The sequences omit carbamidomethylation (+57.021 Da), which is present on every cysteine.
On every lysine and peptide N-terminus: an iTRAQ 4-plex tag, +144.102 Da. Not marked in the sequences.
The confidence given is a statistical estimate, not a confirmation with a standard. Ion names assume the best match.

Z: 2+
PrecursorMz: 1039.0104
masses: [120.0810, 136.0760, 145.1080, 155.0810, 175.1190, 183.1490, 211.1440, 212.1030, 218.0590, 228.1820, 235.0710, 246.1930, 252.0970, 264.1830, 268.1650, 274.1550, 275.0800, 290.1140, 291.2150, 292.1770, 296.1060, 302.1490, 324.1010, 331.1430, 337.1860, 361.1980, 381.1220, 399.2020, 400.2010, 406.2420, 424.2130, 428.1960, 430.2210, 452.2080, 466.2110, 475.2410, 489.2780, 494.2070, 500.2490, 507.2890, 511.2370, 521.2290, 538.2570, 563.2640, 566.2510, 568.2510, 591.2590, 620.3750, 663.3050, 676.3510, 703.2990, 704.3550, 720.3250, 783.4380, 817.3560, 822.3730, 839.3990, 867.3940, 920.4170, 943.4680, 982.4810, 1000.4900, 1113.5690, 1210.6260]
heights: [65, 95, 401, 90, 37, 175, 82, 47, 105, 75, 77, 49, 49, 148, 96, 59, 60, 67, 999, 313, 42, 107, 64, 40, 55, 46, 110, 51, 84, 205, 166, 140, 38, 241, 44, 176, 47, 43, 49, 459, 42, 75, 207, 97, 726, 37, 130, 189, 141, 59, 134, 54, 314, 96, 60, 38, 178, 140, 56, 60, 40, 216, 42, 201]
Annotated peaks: Imm-F 120.0810 | Imm-Y 136.0760 | whole tag 145.1080 | internal PG 155.0810 | internal PI-CO 183.1490 | internal PI 211.1440 | internal NP 212.1030 | internal GC 218.0590 | a1 264.1830 | internal PIG 268.1650 | internal CN 275.0800 | y1 291.2150 | b1 292.1770 | internal CY-CO 296.1060 | internal PGF 302.1490 | internal CY 324.1010 | internal IGC 331.1430 | internal GCY 381.1220 | internal PGFP 399.2020 | y2 406.2420 | a2 424.2130 | internal PIGC 428.1960 | b2 452.2080 | y3-H2O 489.2780 | internal IGCY 494.2070 | y3 507.2890 | a3 538.2570 | b3 566.2510 | internal PIGCY 591.2590 | y4 620.3750 | b4 663.3050 | b5-NH3 703.2990 | b5 720.3250 | y5 783.4380 | a6 839.3990 | b6 867.3940 | y6 943.4680 | y7-H2O 982.4810 | y7 1000.4900 | y8 1113.5690 | y9 1210.6260
Peptide call: FCNPGFPIGCYITDK
Match confidence: 99%
Modified residues: only the fixed ones; Theoretical neutral mass: 2076.0052 Da; Mass error: +0.5 ppm; Share of listed intensity explained: 84%; Species: Mus musculus; Precursor neutral mass: 2076.006 Da; Order not fixed by the main ion series: none

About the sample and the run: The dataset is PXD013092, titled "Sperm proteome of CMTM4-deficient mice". Species: Mus musculus. Sample details: material: sperm; itraq mix: Cmtm4 knockout and wild type. Proteolysis: trypsin. Instrument: Q Exactive.